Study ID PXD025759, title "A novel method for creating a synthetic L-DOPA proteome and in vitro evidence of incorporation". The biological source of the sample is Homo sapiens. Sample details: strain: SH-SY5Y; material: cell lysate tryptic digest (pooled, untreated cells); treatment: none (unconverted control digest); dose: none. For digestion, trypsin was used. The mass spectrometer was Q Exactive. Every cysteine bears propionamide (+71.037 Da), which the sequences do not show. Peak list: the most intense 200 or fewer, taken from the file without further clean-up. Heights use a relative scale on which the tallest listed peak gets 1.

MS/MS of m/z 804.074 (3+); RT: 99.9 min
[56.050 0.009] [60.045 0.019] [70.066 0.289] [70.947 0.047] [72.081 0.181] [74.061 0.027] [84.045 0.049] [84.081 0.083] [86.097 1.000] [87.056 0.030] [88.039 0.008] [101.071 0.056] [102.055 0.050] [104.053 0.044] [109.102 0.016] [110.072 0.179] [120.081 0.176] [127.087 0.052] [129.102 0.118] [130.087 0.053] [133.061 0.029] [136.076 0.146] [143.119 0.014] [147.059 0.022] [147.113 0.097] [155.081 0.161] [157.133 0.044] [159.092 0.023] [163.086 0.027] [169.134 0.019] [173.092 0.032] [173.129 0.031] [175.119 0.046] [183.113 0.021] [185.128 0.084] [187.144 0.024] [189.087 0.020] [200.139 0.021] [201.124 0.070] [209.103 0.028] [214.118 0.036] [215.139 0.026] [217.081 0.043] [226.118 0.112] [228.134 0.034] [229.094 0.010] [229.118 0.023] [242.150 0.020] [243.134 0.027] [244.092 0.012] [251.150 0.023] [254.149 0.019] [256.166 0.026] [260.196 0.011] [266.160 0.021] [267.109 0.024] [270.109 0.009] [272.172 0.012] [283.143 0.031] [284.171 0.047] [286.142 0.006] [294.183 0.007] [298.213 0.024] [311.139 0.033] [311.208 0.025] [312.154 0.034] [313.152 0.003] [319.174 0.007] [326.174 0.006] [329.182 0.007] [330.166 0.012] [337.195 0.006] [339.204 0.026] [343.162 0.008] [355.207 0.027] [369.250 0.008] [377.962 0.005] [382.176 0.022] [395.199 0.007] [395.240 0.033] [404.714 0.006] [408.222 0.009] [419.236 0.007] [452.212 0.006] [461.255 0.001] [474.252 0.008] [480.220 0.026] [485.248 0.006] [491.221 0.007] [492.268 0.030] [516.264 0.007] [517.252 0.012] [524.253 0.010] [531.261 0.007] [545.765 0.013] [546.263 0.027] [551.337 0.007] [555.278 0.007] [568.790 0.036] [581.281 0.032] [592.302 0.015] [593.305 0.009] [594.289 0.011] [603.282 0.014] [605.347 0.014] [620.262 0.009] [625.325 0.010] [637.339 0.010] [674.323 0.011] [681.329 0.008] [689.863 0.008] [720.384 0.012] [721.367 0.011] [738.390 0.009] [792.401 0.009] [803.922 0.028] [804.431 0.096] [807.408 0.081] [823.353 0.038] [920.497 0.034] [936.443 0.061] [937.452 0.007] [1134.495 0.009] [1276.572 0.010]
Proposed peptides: {"(+43.01)-AVEHLDDLPGALSELSDLHAHK": "75%", "something else": "25%"}
Peaks accounted for:
147.113 y_1
74.061 y_1++
284.171 y_2
355.207 y_3
492.268 y_4
605.347 y_5
720.384 y_6
807.408 y_7
920.497 y_8
568.790 y_10++
625.325 y_11++
214.118 b_2
343.162 b_3
480.220 b_4
823.353 b_7
936.443 b_8
517.252 b_9++
545.765 b_10++
581.281 b_11++
681.329 b_13++
129.102 y_1-H2O
130.087 y_1-NH3
266.160 y_2-H2O
395.199 y_7-H2O++
516.264 y_9-H2O++
87.056 a_1
127.087 PG-CO internal
155.081 PG internal
157.133 AL-CO internal
173.129 LS-CO internal
183.113 LS-H2O internal
185.128 AL internal
189.087 SE-CO internal
201.124 LS internal
209.103 HA internal
215.139 EL-CO internal
217.081 SE internal
226.118 PGA internal
229.118 VE internal
242.150 GAL internal
243.134 EL internal
251.150 HL internal
267.109 EH internal
312.154 LSE-H2O internal
326.174 DLP internal
329.182 GALS internal
330.166 LSE internal
339.204 LPGA internal
555.278 PGALSE internal
60.045 immonium S
70.066 immonium P
72.081 immonium V
84.045 immonium E-H2O
84.081 immonium K-NH3
86.097 immonium L/I
88.039 immonium D
102.055 immonium E
110.072 immonium H
937.452 b_8 13C